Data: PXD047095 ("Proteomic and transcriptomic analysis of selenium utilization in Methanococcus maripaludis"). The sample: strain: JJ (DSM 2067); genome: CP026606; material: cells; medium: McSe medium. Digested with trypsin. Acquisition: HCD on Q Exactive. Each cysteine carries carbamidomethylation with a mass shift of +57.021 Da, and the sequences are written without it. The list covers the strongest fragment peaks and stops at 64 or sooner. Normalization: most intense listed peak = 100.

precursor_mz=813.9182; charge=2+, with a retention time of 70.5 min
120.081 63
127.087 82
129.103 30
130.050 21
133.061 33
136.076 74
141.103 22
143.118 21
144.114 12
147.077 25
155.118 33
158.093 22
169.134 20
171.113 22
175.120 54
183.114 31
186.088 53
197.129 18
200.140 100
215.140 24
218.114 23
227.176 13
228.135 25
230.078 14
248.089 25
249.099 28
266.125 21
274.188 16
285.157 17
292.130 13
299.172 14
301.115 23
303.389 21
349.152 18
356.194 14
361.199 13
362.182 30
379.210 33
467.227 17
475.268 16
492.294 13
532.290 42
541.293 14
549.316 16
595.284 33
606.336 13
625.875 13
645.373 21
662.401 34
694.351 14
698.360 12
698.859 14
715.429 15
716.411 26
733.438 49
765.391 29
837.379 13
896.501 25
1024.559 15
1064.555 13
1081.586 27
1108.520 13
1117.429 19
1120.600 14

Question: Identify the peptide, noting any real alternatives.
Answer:
* QHLLGLAYQGLNADN (0.99)

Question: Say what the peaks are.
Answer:
- 133.061: y1
- 136.076: imm Y
- 230.078: y2-18
- 248.089: y2
- 249.099: b2-17
- 266.125: b2
- 285.157: internal GLN
- 299.172: internal QGL
- 301.115: y3-18
- 349.152: internal YQG
- 356.194: internal GLNA
- 361.199: b3-18
- 362.182: b3-17
- 379.210: b3
- 475.268: b4-17
- 492.294: b4
- 532.290: b5-17
- 541.293: b10^2
- 549.316: b5
- 645.373: b6-17
- 662.401: b6
- 715.429: b7-18
- 716.411: b7-17
- 733.438: b7
- 896.501: b8
- 1024.559: b9
- 1064.555: b10-17
- 1081.586: b10